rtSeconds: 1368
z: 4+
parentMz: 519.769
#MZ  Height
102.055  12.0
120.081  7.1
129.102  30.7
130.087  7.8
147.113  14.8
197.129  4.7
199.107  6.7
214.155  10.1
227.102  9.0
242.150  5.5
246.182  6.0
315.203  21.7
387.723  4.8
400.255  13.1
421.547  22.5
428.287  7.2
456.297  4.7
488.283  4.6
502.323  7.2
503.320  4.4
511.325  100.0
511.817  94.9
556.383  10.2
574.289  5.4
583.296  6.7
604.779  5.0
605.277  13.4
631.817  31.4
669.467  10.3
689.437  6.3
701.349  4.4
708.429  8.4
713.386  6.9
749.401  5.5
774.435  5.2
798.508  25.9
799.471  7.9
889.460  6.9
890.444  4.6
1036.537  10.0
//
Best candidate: TGKIPTDTPEFDAAEKEVK, 0.99
Share of listed intensity explained: 34%
Cleavages seen: 10 of 18
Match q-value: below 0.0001
Protein match: succinate dehydrogenase (Celly_1407, F0RHX0)
Residues: 495-513
Taxon: Cellulophaga lytica
Precursor neutral mass: 2075.047 Da
Peak labels:
102.055 immonium E
120.081 immonium F
129.102 y1-H2O
130.087 y1-NH3
147.113 y1
246.182 y2
387.723 y7²⁺
400.255 b4
421.547 y11³⁺
503.320 y4
574.289 y10-H2O²⁺
583.296 y10²⁺
631.817 y11²⁺
713.386 b7
774.435 y7
889.460 y8
1036.537 y9
Probable co-eluting peptide: QLEIKIPAK, 2+, precursor 520.33. Ions: b2 242.150, y3 315.203, y4 428.287, y5 556.383, y6 669.467, y7 798.508

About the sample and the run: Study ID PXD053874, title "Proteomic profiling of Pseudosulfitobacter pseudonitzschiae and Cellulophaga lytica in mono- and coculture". The study covers Cellulophaga lytica and Pseudosulfitobacter pseudonitzschiae. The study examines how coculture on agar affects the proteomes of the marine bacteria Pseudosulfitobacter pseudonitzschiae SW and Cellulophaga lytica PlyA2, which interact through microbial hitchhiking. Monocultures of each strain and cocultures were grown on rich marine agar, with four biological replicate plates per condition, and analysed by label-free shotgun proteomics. Conditions of this sample: material: cells from agar colonies; medium: RMAR agar (1.2% agar). The protein sample was treated with trypsin for digestion. The spectra come from Orbitrap Exploris 480, and fragmentation was by HCD.